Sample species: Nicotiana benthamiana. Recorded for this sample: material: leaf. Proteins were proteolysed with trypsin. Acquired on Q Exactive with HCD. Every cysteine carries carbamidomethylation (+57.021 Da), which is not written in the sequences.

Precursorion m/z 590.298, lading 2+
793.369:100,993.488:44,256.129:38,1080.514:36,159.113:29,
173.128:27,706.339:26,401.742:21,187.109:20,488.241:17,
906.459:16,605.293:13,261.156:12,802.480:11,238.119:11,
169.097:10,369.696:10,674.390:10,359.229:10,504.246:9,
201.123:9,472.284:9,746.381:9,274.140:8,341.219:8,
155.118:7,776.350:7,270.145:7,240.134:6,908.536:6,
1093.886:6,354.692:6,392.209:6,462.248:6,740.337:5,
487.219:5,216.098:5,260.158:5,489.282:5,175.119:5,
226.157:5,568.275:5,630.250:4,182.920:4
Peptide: VSSISTTNENK
Confidence in the match: 99%
Not ruled out: none in contention
Mods: none | Monoisotopic mass: 1178.5779 Da | Share of listed intensity explained: 70% | Bonds covered: 8 of 10
What each peak is: y2+ +NK = 261.156; y4+ +NE = 504.246; y5+ +T = 605.293; y6+ +T = 706.339; y7+ +S = 793.369; y8+ +I = 906.459; y9+ +S = 993.488; y10+ +S = 1080.514; b2+ +VS = 187.109; b3+ +S = 274.140; y4-NH3+ = 487.219; y7-NH3+ = 776.350; y9-H2O++ = 488.241; b2-H2O+ = 169.097; b3-H2O+ = 256.129; a2+ = 159.113; int SI-CO = 173.128; int SI = 201.123; int TN = 216.098